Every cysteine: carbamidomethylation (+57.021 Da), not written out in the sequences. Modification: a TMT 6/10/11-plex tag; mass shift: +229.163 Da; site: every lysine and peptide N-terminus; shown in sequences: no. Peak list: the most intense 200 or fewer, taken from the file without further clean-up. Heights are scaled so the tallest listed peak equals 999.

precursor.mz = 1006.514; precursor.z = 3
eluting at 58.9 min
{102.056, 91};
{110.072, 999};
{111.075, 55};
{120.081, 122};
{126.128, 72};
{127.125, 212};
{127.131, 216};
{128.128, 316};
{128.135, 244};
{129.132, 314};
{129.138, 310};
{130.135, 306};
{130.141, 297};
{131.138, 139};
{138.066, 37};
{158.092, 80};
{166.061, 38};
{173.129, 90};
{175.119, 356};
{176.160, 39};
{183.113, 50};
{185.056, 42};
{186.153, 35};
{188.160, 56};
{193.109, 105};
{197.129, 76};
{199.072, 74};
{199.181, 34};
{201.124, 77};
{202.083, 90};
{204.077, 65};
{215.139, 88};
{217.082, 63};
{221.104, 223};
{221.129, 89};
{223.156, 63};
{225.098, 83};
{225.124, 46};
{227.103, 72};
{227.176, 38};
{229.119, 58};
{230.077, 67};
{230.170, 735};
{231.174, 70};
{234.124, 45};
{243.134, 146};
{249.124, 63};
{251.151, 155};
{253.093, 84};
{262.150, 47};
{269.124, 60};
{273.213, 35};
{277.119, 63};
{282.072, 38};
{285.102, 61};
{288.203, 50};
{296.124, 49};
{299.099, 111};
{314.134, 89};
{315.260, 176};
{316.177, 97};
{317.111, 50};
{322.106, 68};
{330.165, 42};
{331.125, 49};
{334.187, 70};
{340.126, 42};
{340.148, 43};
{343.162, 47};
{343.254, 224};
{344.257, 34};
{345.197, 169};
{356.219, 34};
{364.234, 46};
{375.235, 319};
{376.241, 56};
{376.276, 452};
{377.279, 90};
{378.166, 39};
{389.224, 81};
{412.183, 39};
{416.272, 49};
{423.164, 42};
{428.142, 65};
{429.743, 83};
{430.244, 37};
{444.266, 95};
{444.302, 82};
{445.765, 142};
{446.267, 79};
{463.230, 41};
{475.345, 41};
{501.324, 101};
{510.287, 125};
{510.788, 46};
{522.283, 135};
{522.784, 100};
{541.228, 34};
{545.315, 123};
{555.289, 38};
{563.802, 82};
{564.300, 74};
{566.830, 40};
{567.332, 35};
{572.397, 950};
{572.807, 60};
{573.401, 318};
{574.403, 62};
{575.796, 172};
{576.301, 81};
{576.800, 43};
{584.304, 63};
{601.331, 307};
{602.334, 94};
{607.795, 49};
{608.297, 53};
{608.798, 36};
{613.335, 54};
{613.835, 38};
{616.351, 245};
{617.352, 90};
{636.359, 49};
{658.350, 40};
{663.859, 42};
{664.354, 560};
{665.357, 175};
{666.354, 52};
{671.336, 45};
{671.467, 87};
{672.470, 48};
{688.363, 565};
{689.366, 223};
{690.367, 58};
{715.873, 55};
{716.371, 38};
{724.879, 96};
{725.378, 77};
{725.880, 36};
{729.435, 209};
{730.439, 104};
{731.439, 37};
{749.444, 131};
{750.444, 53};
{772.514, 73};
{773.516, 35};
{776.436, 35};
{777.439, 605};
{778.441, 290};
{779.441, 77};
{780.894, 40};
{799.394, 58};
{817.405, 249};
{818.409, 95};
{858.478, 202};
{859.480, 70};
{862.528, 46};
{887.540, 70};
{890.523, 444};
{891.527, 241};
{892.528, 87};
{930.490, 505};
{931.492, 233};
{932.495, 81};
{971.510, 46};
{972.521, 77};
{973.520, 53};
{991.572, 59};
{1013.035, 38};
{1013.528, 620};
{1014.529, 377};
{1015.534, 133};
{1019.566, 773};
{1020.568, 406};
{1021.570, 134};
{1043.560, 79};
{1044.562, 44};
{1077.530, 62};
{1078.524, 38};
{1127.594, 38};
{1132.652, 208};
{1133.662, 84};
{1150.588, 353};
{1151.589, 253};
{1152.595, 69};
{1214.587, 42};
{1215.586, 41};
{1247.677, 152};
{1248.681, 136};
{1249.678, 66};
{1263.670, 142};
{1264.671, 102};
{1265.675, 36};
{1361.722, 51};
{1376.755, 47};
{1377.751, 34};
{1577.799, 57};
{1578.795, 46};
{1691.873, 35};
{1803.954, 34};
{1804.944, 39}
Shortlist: {"ITGM[+31.9898]LLEIDNSELLHM[+15.9949]LESPESLR": "90%"}
Calculated monoisotopic mass: 3016.5300 Da; Intensity explained: 70%; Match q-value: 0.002; Precursor neutral mass: 3016.520 Da; Residues whose order the peaks leave open: S11-E12, P20-E21
Peak labels: [(175.119, "y1"), (288.203, "y2"), (375.235, "y3"), (601.331, "y5"), (688.363, "y6"), (817.405, "y7"), (930.490, "y8"), (1077.530, "y9"), (1214.587, "y10"), (607.795, "y10^2"), (343.254, "b1"), (444.302, "b2"), (501.324, "b3"), (664.354, "b4"), (777.439, "b5"), (890.523, "b6"), (1019.566, "b7"), (1132.652, "b8"), (1247.677, "b9"), (1361.722, "b10"), (1577.799, "b12"), (1803.954, "b14"), (158.092, "y1-NH3"), (584.304, "y5-NH3"), (671.336, "y6-NH3"), (799.394, "y7-H2O"), (1013.528, "y9-CH4SO"), (1150.588, "y10-CH4SO"), (575.796, "y10-CH4SO^2"), (1263.670, "y11-CH4SO"), (1376.755, "y12-CH4SO"), (315.260, "a1"), (636.359, "a4"), (749.444, "a5"), (862.528, "a6"), (991.572, "a7"), (173.129, "int. SL-CO"), (183.113, "int. SL-H2O"), (199.072, "int. SE-H2O"), (199.181, "int. LL-CO"), (201.124, "int. SL"), (202.083, "int. NS"), (215.139, "int. LE-CO"), (217.082, "int. SE"), (223.156, "int. LH-CO"), (225.124, "int. LE-H2O"), (227.103, "int. PE"), (227.176, "int. LL"), (229.119, "int. ID"), (230.077, "int. DN"), (243.134, "int. LE"), (251.151, "int. LH"), (285.102, "int. HM[+15.9949]"), (296.124, "int. ESP-H2O"), (299.099, "int. DNS-H2O"), (314.134, "int. ESP"), (317.111, "int. DNS"), (322.106, "int. TGM[+31.9898]"), (330.165, "int. SEL"), (331.125, "int. NSE"), (343.162, "int. IDN"), (356.219, "int. LLE"), (364.234, "int. LLH"), (102.056, "immonium E"), (110.072, "immonium H"), (230.170, "intact tag"), (126.128, "reporter ion"), (127.125, "reporter ion"), (127.131, "reporter ion"), (128.128, "reporter ion"), (128.135, "reporter ion"), (129.132, "reporter ion"), (129.138, "reporter ion"), (130.135, "reporter ion"), (130.141, "reporter ion"), (131.138, "reporter ion"), (111.075, "immonium H+i"), (231.174, "intact tag+i"), (344.257, "b1+i"), (376.241, "y3+i"), (576.301, "y10-CH4SO^2+i"), (576.800, "y10-CH4SO^2+2i"), (602.334, "y5+i"), (608.297, "y10^2+i"), (608.798, "y10^2+2i"), (665.357, "b4+i"), (689.366, "y6+i"), (690.367, "y6+2i"), (750.444, "a5+i"), (778.441, "b5+i"), (779.441, "b5+2i"), (818.409, "y7+i"), (891.527, "b6+i"), (892.528, "b6+2i"), (931.492, "y8+i"), (932.495, "y8+2i"), (1014.529, "y9-CH4SO+i"), (1015.534, "y9-CH4SO+2i"), (1020.568, "b7+i"), (1021.570, "b7+2i"), (1078.524, "y9+i"), (1133.662, "b8+i"), (1151.589, "y10-CH4SO+i"), (1152.595, "y10-CH4SO+2i"), (1215.586, "y10+i"), (1248.681, "b9+i"), (1249.678, "b9+2i"), (1264.671, "y11-CH4SO+i"), (1265.675, "y11-CH4SO+2i"), (1377.751, "y12-CH4SO+i"), (1578.795, "b12+i"), (1804.944, "b14+i")]

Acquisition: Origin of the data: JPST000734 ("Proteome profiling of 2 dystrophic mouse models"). The biological material was derived from Mus musculus. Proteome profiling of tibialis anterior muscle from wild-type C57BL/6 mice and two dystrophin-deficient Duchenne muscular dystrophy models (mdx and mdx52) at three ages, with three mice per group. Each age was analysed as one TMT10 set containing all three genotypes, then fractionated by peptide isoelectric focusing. Experimental condition: strain: C57BL/6 background; material: tibialis anterior muscle; health: mixed: healthy and Duchenne muscular dystrophy models; time: 16 weeks of age; multiplexed genotypes: wild type, mdx, mdx52 (3 mice each); fraction: IEF fraction 31. Cleavage enzyme: trypsin. For these measurements the instrument was Q Exactive and fragmentation was done by HCD.